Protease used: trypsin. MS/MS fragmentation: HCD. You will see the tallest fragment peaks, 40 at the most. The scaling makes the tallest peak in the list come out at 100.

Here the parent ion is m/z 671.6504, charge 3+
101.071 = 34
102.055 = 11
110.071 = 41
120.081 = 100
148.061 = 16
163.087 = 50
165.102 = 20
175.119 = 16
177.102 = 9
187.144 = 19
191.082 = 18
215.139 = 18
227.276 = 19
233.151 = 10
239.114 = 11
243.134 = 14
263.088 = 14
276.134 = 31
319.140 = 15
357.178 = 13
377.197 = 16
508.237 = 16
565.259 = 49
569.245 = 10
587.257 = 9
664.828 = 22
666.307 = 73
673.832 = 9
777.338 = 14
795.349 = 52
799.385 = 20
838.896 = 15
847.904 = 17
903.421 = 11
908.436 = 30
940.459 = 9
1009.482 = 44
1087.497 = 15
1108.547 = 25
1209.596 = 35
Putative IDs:
- (carb)-FQYGQHTVTLETGMMAR: probable, 90%
Modified residues: carbamylation on the N-terminus
Calculated monoisotopic mass: 2011.9244 Da
Intensity explained: 83%
Measured neutral mass: 2011.929 Da
Fragment assignments:
120.081	imm(F)
666.307	y(6)
795.349	y(7)
163.087	a(1)
565.259	y(5)
1009.482	y(9)
110.071	imm(H)
1209.596	y(11)
101.071	imm(Q)
908.436	y(8)
1108.547	y(10)
664.828	y(12)-H2O²⁺
187.144	TL-CO internal
215.139	TL internal
191.082	b(1)
847.904	y(15)²⁺
175.119	y(1)
508.237	y(4)
377.197	y(3)
838.896	y(15)-H2O²⁺
319.140	b(2)
1087.497	b(9)-H2O
243.134	LE internal
777.338	y(7)-H2O
263.088	MM internal
102.055	imm(E)
239.114	HT internal
903.421	y(16)-NH3²⁺
673.832	y(12)²⁺